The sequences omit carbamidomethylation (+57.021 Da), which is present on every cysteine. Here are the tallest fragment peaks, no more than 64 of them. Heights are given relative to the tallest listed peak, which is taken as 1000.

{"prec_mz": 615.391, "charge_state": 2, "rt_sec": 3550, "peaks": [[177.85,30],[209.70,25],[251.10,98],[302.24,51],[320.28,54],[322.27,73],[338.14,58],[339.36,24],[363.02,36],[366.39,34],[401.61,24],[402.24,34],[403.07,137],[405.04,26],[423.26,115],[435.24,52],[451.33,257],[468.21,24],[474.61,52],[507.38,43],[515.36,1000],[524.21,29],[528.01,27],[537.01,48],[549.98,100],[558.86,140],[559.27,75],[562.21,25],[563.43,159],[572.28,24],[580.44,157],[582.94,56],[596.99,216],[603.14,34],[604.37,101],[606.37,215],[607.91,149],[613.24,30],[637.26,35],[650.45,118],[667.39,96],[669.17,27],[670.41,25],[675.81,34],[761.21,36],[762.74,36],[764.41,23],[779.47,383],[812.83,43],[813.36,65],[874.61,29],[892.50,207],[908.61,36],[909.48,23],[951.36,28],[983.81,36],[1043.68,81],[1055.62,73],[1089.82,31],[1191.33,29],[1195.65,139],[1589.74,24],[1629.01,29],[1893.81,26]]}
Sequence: LKKVNPVLYR
Certainty: almost certain, 98%
Elemental formula: C58H100N16O13
Monoisotopic mass: 1228.7656 Da
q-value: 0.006
Protein's organism: Desulfonema magnum
Residues the ladder does not order: K2-V7
Labelled peaks: 320.28 y2-H2O+; 338.14 y2+; 451.33 y3+ or b4-H2O+; 549.98 y4+ or y9-H2O++; 558.86 y9++; 606.37 prec-H2O++; 779.47 b7+; 874.61 b8-H2O+; 892.50 b8+; 1055.62 b9+

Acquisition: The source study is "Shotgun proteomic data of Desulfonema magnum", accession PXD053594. Sample origin: Desulfonema magnum str. Montpellier. Experimental condition: material: cells; medium: fumarate; extract: whole-cell lysate, in-solution tryptic digest (shotgun). Proteins were digested with trypsin. Which instrument? Bruker Daltonics amaZon series. The fragment scans are low resolution (about ±0.5 m/z).